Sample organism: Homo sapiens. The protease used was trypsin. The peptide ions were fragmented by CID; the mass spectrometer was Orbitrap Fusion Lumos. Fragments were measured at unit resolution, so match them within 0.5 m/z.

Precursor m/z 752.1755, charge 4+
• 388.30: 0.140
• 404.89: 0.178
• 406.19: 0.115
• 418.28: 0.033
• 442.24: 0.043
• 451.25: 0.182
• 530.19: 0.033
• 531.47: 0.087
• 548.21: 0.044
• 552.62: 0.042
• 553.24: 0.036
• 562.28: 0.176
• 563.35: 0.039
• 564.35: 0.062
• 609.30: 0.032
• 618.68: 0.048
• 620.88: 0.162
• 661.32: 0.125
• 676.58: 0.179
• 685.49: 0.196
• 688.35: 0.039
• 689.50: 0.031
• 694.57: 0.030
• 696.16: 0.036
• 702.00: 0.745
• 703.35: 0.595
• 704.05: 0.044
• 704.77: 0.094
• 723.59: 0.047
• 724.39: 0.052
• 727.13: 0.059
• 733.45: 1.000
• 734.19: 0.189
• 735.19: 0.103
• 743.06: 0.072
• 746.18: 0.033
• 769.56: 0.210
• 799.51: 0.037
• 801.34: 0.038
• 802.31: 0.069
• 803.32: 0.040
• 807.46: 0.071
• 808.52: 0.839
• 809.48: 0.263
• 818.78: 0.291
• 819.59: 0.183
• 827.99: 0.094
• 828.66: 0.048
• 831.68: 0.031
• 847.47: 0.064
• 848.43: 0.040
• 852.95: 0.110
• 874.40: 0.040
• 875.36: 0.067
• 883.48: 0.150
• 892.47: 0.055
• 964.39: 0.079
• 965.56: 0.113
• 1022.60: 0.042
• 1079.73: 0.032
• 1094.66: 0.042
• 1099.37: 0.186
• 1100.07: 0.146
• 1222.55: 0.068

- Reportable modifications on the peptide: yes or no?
  Yes, the peptide bears a TMTpro tag on the N-terminus, a TMTpro tag on K13 and a TMTpro tag on K17.

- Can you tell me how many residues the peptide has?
  17 residues long.

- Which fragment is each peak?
  451.25 is y1 +K[TMTpro], 564.35 is y2 +I, 808.52 is y4 +PF, 404.89 is y4 2+, 620.88 is y5 2+ +K[TMTpro], 685.49 is y6 2+ +E, 799.51 is y8 2+ +EV, 827.99 is y9 2+ +G, 892.47 is y10 2+ +E, 406.19 is b1 +[TMTpro]-T, 802.31 is b4 +PWL, 965.56 is b5 +Y, 1094.66 is b6 +E, 1222.55 is b7 +Q, 676.58 is b8 2+ +E, 704.77 is b9 2+ +G, 769.56 is b10 2+ +E, 1099.37 is b13 2+ +VEK[TMTpro], 661.32 is a3, 883.48 is b12 2+ or y10-H2O 2+, 803.32 is b4 isotope, 809.48 is y4 isotope

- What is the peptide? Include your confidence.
  1. [TMTpro]-TPWLYEQEGEVEK[TMTpro]PFIK[TMTpro] (0.99)

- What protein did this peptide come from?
  Pericentriolar material 1 protein (PCM1, Q15154), residues 1209 to 1225.

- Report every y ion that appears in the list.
  y1, y2, y4, y5, y6, y8, y9 and y10.

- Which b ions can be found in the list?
  b1, b4, b5, b6, b7, b8, b9, b10 and b13.